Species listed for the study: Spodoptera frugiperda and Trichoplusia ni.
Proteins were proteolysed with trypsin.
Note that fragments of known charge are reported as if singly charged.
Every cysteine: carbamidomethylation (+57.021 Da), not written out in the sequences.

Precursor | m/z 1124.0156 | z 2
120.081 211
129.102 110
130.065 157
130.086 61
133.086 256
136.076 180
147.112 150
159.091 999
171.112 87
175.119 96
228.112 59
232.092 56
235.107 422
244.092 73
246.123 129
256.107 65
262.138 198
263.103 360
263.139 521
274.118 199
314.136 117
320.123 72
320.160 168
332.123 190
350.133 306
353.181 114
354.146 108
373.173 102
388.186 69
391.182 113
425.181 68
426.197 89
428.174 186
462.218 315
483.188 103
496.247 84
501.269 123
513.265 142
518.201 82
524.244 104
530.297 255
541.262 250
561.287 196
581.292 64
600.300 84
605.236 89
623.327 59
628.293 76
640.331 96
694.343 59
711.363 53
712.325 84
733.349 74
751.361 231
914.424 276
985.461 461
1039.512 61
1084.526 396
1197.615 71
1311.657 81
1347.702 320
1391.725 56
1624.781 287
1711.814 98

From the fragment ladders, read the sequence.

Precursor at m/z 1124.0156 and 2+, hence neutral mass 2246.017 Da.

The y series goes from the C-terminus, and its starting value is water plus a proton (19.018):
y1 147.112: +128.094 = K
y2 262.138: +115.026 = D
y3 391.182: +129.044 = E
y4 462.218: +71.036 = A
y5 561.287: +99.069 = V
y6 751.361: +190.074 = W(+3.99)
y7 914.424: +163.063 = Y
y8 985.461: +71.037 = A
y9 1084.526: +99.065 = V
y10 1197.615: +113.089 = L/I
y11 1311.657: +114.042 = N
y ion 1624.781: +313.124 = a gap of unknown composition
y ion 1711.814: +87.033 = S
Between the last y ion and the whole peptide (MH+): 535.21 = a gap of unknown composition

Start at 1.007 (a proton) and follow the b series from the N-terminus:
b2 263.103: +262.096 = a gap (could be D + F, or M + M, in either order)
b3 350.133: +87.030 = S

From b 350.133, y 1711.814 and the neutral mass: 186.08 = W

Reading, N- to C-terminus: <262.096>SWS<313.124>NLVAYW[Trp->Kynurenin]VAEDK (unresolved stretches are given as masses). Each L may be isoleucine.

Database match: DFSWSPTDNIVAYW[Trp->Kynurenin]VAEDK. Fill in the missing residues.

262.096 = DF (calculated 262.095)
313.124 = PTD (calculated 313.127)
Its calculated mass is 2246.017 Da, and the precursor gives 2246.017.

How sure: 0.90
Interpreted peaks: 159.091: imm(W); 985.461: y_8; 235.107: a_2; 1084.526: y_9; 263.103: b_2; 462.218: y_4; 350.133: b_3; 1624.781: y_14; 914.424: y_7; 541.262: internal PTDNI; 751.361: y_6; 120.081: imm(F); 274.118: internal SW; 262.138: y_2; 561.287: y_5; 332.123: b_3-H2O; 428.174: internal PTDN; 136.076: imm(Y); 147.112: y_1; 246.123: internal SW-CO; 314.136: internal PTD; 391.182: y_3; 129.102: y_1-H2O; 354.146: internal YW[Trp->Kynurenin]; 373.173: y_3-H2O; 1711.814: y_15; 640.331: internal PTDNIV; 605.236: b_5-H2O; 171.112: internal VA; 518.201: b_4-H2O; 1311.657: y_11; 733.349: y_6-H2O; 1197.615: y_10; 425.181: internal AYW[Trp->Kynurenin]; 256.107: internal SW-H2O; 130.086: y_1-NH3